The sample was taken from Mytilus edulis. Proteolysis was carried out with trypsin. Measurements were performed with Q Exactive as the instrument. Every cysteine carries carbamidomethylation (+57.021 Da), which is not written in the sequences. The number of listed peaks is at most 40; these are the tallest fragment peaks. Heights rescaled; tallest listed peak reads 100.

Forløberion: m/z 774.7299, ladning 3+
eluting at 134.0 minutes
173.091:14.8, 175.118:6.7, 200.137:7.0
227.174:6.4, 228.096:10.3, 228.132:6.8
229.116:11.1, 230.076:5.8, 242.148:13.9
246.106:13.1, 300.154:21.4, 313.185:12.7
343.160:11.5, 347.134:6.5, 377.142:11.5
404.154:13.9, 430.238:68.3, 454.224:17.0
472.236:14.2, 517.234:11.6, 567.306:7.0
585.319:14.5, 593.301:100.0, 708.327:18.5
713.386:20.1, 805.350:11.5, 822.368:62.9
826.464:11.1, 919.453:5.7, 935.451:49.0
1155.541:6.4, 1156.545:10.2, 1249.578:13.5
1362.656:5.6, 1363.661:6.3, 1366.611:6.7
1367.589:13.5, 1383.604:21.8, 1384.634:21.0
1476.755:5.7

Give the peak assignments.
y1 +R 175.12, y4 +PTG 430.24, y5 +Y 593.30, y6 +D 708.33, y7 +N 822.37, y8 +I 935.45, y10 +GY 1155.54, b2 +TA 173.09, b5 +LDA 472.24, b6 +I 585.32, b8 +QI 826.46, y7-17 805.35, b5-18 454.22, b6-18 567.31, internal IN-28 200.14, internal IL 227.17, internal IN 228.13, internal LD 229.12, internal ND 230.08, internal IQ 242.15, internal ALD 300.15, internal AIQ 313.19, internal IND 343.16

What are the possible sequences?
TALDAIQILGGNGYINDYPTGR, 99%

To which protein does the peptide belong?
Isovaleryl-CoA dehydrogenase, mitochondrial (MEDL_28929, A0A8S3S9V9), residues 598 to 619 (shared; other genes: 1).

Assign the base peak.
The peak at m/z 593.301 is y5: the last 5 residues (YPTGR), charge 1+.